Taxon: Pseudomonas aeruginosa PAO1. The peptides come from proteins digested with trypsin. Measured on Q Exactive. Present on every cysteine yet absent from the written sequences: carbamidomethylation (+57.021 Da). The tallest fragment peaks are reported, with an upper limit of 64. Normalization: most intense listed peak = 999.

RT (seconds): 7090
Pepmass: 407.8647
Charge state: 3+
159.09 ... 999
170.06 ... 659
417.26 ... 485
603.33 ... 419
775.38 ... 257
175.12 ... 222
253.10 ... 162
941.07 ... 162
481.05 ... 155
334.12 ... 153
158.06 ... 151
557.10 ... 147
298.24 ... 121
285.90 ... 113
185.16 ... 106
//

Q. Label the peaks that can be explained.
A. Imm-W = 159.09, y1 = 175.12, b2 = 334.12, y4 = 417.26, y5 = 603.33, y7 = 775.38

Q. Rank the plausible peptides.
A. WM[Oxidation]LGDWGGKR (prob. 0.99)

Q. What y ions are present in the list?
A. y1, y4, y5 and y7.

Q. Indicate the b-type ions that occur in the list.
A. b2.